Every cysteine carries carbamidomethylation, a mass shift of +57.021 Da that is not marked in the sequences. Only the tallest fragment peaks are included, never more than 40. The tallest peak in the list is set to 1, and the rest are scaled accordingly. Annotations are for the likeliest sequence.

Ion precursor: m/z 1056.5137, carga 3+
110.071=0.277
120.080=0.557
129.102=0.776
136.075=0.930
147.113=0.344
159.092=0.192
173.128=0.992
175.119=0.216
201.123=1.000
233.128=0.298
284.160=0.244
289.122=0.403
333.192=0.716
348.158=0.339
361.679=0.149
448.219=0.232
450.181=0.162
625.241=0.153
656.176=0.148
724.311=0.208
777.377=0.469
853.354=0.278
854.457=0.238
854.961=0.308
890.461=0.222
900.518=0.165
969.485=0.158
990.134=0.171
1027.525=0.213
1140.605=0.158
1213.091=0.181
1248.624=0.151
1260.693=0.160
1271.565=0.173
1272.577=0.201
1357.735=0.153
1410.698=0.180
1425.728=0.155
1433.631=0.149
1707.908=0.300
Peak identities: {"immonium H": 110.071, "immonium F": 120.080, "y1-H2O": 129.102, "immonium Y": 136.075, "y1": 147.113, "immonium W": 159.092, "a2": 173.128, "b2": 201.123, "b3-CH4SO": 284.160, "y2": 333.192, "b3": 348.158, "y3": 448.219, "int(PYGCF)": 625.241, "int(PYGCFV)": 724.311, "y6": 777.377, "y15++": 854.457, "y15++ isotope": 854.961, "y7": 890.461, "y8": 1027.525, "y9": 1140.605, "y24++": 1410.698, "y12": 1425.728, "y15": 1707.908}
Hits:
1) SIM[Oxidation]PYGCFVEIM[Oxidation]PGKDGLLHISEIDWK: high, 90%
Theoretical neutral mass: 3166.5178 Da
Error: +0.5 ppm
Cleavages seen: 11 of 26
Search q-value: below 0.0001
Neutral mass: 3166.519 Da

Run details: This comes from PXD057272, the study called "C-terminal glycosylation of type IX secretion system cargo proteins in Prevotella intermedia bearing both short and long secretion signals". Species sampled: Prevotella intermedia ATCC 25611 = DSM 20706. enzyme=trypsin. The mass spectrometer was Orbitrap Fusion Lumos.